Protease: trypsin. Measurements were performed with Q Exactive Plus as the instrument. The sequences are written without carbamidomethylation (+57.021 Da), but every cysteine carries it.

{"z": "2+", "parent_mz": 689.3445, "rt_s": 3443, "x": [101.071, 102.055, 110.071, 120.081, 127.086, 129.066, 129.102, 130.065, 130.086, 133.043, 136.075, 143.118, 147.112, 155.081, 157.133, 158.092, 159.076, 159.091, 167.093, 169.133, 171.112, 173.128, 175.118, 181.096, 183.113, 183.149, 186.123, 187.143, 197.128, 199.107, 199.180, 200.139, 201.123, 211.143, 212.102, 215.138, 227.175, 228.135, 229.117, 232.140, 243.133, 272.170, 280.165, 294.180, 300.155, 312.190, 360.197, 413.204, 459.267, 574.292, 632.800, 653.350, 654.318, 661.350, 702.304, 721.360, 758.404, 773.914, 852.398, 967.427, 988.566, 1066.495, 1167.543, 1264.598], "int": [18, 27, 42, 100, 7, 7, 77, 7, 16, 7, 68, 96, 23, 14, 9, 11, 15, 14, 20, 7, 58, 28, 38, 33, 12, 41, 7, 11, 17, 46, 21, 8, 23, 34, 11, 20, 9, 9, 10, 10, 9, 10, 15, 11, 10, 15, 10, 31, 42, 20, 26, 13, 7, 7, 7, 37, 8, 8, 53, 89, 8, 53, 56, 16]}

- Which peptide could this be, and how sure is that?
  IPTVDMFDVQGR (confident)

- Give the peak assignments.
  immonium Q = 101.071, immonium F = 120.081, y1-NH3 = 158.092, PT-CO internal = 171.112, TV-CO internal = 173.128, y1 = 175.118, PT-H2O internal = 181.096, TV-H2O internal = 183.113, a2 = 183.149, PT internal = 199.107, VQ-CO internal = 200.139, TV internal = 201.123, b2 = 211.143, VQ internal = 228.135, y2 = 232.140, b3-H2O = 294.180, b3 = 312.190, y3 = 360.197, PTVD internal = 413.204, y4 = 459.267, y5 = 574.292, y11^2+ = 632.800, y6 = 721.360, y7 = 852.398, y8 = 967.427, y9 = 1066.495, y10 = 1167.543, y11 = 1264.598

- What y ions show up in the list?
  y1, y2, y3, y4, y5, y6, y7, y8, y9, y10 and y11.